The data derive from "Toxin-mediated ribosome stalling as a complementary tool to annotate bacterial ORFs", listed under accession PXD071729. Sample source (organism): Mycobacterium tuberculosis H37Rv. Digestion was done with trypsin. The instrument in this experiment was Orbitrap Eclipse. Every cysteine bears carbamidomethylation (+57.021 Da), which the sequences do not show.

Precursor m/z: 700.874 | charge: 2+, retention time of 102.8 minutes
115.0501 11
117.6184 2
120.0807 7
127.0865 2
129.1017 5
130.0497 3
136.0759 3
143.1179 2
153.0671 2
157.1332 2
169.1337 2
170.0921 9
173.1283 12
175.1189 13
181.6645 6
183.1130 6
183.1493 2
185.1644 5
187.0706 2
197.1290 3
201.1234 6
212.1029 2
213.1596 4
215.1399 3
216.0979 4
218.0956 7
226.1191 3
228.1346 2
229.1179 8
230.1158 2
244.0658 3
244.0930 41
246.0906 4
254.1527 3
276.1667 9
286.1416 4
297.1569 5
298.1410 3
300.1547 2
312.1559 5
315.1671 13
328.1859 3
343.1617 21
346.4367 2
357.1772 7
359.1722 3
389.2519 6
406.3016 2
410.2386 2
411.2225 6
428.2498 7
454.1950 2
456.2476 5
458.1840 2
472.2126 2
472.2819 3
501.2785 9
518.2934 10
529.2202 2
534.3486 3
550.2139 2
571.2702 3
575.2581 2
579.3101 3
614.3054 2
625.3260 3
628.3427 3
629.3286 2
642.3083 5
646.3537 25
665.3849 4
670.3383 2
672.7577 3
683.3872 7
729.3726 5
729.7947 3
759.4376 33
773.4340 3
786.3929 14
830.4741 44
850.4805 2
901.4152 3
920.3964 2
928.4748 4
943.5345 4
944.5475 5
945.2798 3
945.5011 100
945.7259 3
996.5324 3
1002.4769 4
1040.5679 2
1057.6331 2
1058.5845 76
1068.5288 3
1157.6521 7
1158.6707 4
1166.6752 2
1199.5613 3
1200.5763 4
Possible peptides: {"GGEVLDALQELTR": "99%"}
Mods: none; Chemical formula: C59H101N17O22; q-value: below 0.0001; Protein match: Conserved protein similar to jag protein (Rv3920c, O53598); Residues: 88-100; Protein's organism: Mycobacterium tuberculosis; Neutral mass: 1399.733 Da; Order taken from the database: none
Ions assigned: y8 at 945.50, y9 at 1058.58, y7 at 830.47, b3 at 244.09, y6 at 759.44, y5 at 646.35, b4 at 343.16, a4 at 315.17, y1 at 175.12, b2 at 115.05, y4 at 518.29, y2 at 276.17, int. EV at 229.12, a5 at 428.25, y10 at 1157.65, int. EV-CO at 201.12, y3 at 389.25, b5 at 456.25, int. VL-CO at 185.16, b7 at 642.31, y8-NH3 at 928.47, int. GEV at 286.14, int. VL at 213.16, a3 at 216.10, b6 at 571.27, y5-H2O at 628.34, int. LT at 215.14, int. VLD at 328.19, int. LT-H2O at 197.13, y5-NH3 at 629.33, int. GE at 187.07, y9-H2O at 1040.57, int. LDA at 300.15